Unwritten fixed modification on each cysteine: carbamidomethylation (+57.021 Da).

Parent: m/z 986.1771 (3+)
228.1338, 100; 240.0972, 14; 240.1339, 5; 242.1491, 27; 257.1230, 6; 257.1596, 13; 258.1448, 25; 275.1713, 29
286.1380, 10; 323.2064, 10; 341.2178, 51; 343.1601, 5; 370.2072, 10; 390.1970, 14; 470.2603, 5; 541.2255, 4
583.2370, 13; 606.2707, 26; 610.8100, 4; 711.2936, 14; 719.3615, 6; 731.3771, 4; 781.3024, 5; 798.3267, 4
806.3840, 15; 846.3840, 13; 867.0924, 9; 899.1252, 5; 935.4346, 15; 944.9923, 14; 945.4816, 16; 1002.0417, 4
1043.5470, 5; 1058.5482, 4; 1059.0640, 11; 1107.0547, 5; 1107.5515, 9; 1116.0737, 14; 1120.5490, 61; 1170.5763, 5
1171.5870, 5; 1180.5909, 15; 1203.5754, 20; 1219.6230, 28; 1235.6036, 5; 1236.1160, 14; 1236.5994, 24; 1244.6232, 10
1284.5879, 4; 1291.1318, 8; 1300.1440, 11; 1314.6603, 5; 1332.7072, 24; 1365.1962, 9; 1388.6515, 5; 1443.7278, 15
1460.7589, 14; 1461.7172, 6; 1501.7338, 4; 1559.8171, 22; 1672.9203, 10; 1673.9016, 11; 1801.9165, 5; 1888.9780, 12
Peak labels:
m/z 275.17: y2 +QK
m/z 390.20: y3 +D
m/z 606.27: y5 +SE
m/z 719.36: y6 +L
m/z 806.38: y7 +S
m/z 935.43: y8 +E
m/z 1120.55: y10 +GK
m/z 1219.62: y11 +V
m/z 1332.71: y12 +L
m/z 1460.76: y13 +Q
m/z 1559.82: y14 +V
m/z 1672.92: y15 +I
m/z 1888.98: y17 +SE
m/z 944.99: y17^2
m/z 1058.55: y19^2 +NL
m/z 1116.07: y20^2 +D
m/z 1180.59: y21^2 +E
m/z 1244.62: y22^2 +Q
m/z 1365.20: y24^2 +LQ
m/z 228.13: b2 +NI
m/z 341.22: b3 +L
m/z 1284.59: b11
m/z 257.16: y2-H2O
m/z 258.14: y2-NH3
m/z 1443.73: y13-NH3
m/z 1107.05: y20-H2O^2
m/z 1107.55: y20-NH3^2
m/z 1171.59: y21-H2O^2
m/z 1235.60: y22-H2O^2
m/z 1236.12: y22-NH3^2
m/z 1300.14: y23-NH3^2
m/z 323.21: b3-H2O
m/z 242.15: int(LQ)
m/z 257.12: int(QQ)
m/z 343.16: int(DNL)
m/z 370.21: int(LQQ)
m/z 470.26: int(EIVQ)
Call: NILQQEDNLSEIVQLVGKESLSEDQK (almost certain, 99%)
Explained intensity: 74%; Bond coverage: 19 of 25; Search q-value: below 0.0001; Protein: H(+)-transporting two-sector ATPase (PTTT1_LOCUS9686, A0A8J9X105); Species: Phaeodactylum tricornutum; Residues whose order the peaks leave open: N1-I2, N8-L9, S10-E11, G17-K18, S22-E23, Q25-K26

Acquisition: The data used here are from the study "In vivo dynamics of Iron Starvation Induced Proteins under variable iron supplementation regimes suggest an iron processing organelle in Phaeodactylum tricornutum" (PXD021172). Sample origin: Phaeodactylum tricornutum. Sample conditions: material: cells. Enzymatic digestion was performed using trypsin. Spectrometer: Q Exactive Plus.